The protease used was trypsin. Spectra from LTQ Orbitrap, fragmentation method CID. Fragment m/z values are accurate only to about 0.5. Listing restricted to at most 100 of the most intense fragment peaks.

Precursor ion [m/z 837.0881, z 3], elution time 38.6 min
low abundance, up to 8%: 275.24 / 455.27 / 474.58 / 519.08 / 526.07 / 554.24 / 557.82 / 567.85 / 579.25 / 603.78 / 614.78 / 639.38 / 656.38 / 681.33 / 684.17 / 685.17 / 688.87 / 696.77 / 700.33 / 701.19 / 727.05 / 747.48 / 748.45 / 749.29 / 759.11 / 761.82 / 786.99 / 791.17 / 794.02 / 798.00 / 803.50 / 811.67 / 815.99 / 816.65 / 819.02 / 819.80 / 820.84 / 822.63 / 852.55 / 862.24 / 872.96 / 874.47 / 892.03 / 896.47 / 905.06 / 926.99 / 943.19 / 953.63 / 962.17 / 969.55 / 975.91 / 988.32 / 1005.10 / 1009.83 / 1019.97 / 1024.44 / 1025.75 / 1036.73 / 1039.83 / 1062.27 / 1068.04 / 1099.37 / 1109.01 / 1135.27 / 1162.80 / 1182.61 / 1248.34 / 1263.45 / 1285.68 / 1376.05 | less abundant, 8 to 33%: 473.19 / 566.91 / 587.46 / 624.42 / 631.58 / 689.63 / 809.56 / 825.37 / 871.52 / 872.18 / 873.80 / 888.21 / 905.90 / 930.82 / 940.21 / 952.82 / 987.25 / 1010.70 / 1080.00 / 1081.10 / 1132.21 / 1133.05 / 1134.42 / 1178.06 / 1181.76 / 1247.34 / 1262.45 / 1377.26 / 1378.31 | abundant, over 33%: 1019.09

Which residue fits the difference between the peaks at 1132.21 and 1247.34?
It works out to 115.13, which fits aspartate (D) (residue mass 115.03).

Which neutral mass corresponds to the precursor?
2508.242 Da, calculated as (m/z − 1.00728) × 3.

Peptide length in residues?
Number of residues: 22.

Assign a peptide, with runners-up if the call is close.
* IRGSEIAM[Oxidation]IFQDPM[Oxidation]TSLNPTQK: confident, 99%

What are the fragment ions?
y4 at 473.19 | b5-NH3 at 526.07 | y11^2 at 624.42 | b11^2 at 631.58 | b12^2 at 689.63 | b7 at 727.05 | y13^2 at 761.82 | y8 at 888.21 | b17-H2O^2 at 952.82 | b9 at 987.25 | b9 M+1 at 988.32 | b18^2 at 1019.09 | y10 at 1132.21 | y10 M+1 at 1133.05 | b10 at 1134.42 | b10 M+1 at 1135.27 | b21^2 at 1181.76 | y11 at 1247.34 | y11 M+1 at 1248.34 | b11 at 1262.45 | b11 M+1 at 1263.45 | b12 at 1377.26

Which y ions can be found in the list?
y4, y8, y10, y11 and y13.

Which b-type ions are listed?
b7, b9, b10, b11, b12, b18 and b21.

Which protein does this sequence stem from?
Oligopeptide transport system ATP-binding protein (C8U37_10837, A0A2T5IKZ8), residues 87 to 108.